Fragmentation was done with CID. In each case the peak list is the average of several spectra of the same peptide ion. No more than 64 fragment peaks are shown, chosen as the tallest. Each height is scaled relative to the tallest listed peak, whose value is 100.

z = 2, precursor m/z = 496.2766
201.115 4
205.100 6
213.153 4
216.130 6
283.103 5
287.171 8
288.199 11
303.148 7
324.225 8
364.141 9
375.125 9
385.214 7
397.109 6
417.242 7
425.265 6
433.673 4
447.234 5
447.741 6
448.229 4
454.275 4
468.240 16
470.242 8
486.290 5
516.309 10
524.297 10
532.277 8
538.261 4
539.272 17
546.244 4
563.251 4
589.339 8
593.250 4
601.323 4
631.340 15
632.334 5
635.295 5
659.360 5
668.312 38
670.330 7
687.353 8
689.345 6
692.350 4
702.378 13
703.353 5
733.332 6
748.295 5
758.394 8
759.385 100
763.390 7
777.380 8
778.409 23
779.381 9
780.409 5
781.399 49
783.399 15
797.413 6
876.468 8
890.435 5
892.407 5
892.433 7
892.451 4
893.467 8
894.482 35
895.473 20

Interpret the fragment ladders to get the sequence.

The neutral mass of the precursor (m/z 496.2766, 2+) is 990.539 Da.

Reading the y ions from the C-terminus, with water plus a proton (19.018) as the start:
y? 468.240: +449.222 = residues not identified by this step
y? 539.272: +71.032 = A
y? 668.312: +129.040 = E
y? 781.399: +113.087 = L/I
y? 894.482: +113.083 = L/I
Difference between MH+ and the last y ion: 97.06 = P

The b-ion series, read from the N-terminus, with a start of 1.007 (one proton):
b? 324.225: +323.218 = residues not identified by this step
b? 524.297: +200.072 = possibly A + E, or C + P (order not shown)
b? 687.353: +163.056 = Y
b? 758.394: +71.041 = A
Beyond the last b ion, up to the whole peptide (MH+, less water): 215.14 = possibly K + S (order not shown)

Putting the steps together: PLLEAYA{215.14}. This is not a full sequence. Leu and Ile weigh the same, so both are written L.

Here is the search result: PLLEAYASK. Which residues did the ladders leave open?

Gap 215.14 -> SK (215.127)
The whole peptide comes to 990.539 Da, against 990.539 measured.

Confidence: confident
Labelled peaks: 216.130 -> y2-H2O; 287.171 -> y3-H2O; 324.225 -> b3; 364.141 -> EAY internal; 447.741 -> y8 2+; 468.240 -> y4; 524.297 -> b5; 539.272 -> y5; 659.360 -> a6; 668.312 -> y6; 687.353 -> b6; 758.394 -> b7; 763.390 -> y7-H2O; 781.399 -> y7; 876.468 -> y8-H2O; 894.482 -> y8; 895.473 -> y8 iso1